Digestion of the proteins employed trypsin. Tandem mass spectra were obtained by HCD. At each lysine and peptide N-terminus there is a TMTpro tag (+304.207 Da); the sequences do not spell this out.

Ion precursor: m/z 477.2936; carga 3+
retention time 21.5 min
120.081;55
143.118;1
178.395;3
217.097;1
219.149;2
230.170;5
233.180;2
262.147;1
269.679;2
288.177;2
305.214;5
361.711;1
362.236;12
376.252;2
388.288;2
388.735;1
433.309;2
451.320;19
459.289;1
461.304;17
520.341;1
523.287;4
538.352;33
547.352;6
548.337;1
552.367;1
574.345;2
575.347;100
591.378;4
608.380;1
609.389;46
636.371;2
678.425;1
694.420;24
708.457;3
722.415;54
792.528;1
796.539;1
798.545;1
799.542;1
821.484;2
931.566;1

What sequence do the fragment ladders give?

The neutral mass calculated from the precursor m/z 477.2936 and charge 3+ is 1428.859 Da.

y series read C-terminus first; origin at water plus a proton (19.018):
y1 451.320: +432.302 = K(+304.21)
y2 538.352: +87.032 = S
y3 609.389: +71.037 = A
y4 708.457: +99.068 = V
End of the y ladder to MH+: 721.41 = an unassigned stretch

Stepping through the b ions from the N-terminus, beginning from a proton (1.007):
b1 362.236: +361.229 = G with the terminal +304.21
b2 461.304: +99.068 = V
b3 575.347: +114.043 = N
b4 722.415: +147.068 = F
b5 821.484: +99.069 = V
Delta (MH+ - H2O - last b): 590.37 = an unassigned stretch

We match the spectrum to GVNFVASK, calculated mass 1428.859 Da.

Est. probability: 0.99
Peak assignments:
  120.081 immonium F
  269.679 y2^2
  305.214 cleaved tag
  362.236 b1
  433.309 a2
  451.320 y1
  461.304 b2
  520.341 y2-H2O
  538.352 y2
  547.352 a3
  575.347 b3
  591.378 y3-H2O
  609.389 y3
  694.420 a4
  708.457 y4
  722.415 b4
  821.484 b5